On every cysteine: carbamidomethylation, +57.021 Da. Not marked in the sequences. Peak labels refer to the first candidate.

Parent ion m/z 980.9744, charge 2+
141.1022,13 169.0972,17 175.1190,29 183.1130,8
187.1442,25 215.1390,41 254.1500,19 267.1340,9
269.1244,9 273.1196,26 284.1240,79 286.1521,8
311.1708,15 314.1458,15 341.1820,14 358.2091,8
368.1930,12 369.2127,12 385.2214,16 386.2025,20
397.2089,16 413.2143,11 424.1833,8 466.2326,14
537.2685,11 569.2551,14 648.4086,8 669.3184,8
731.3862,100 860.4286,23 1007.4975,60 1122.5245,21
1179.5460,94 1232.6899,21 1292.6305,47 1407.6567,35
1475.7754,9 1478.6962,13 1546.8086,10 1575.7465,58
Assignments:
175.1190,y_1
731.3862,y_6
860.4286,y_7
1007.4975,y_8
1122.5245,y_9
1179.5460,y_10
1292.6305,y_11
1407.6567,y_12
1478.6962,y_13
1575.7465,y_14
215.1390,b_2
386.2025,b_4
669.3184,b_7
254.1500,b_3-H2O
368.1930,b_4-H2O
466.2326,b_5-NH3
537.2685,b_6-NH3
187.1442,a_2
358.2091,a_4
141.1022,int(PA-CO)
169.0972,int(PA)
269.1244,int(GNP)
273.1196,int(TGN)
284.1240,int(PAD)
397.2089,int(PADL)
569.2551,int(PADLGD)
Proposed peptide: ITGNPADLGDFEPSCLVR - confident
PTMs: only the fixed ones | Calculated monoisotopic mass: 1959.9360 Da | Bonds covered: 11 of 17

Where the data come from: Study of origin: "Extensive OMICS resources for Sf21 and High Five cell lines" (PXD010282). The study covers Spodoptera frugiperda and Trichoplusia ni. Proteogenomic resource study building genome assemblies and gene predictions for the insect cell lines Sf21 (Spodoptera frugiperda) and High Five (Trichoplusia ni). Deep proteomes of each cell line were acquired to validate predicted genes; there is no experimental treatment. Conditions of this sample: strain: Sf21; material: cells; extract: tryptic peptides, high pH reversed-phase prefractionated; method: MaxQuant Andromeda peak list, HCD FTMS. Proteolytic enzyme: trypsin. Note that fragments of known charge are reported as if singly charged.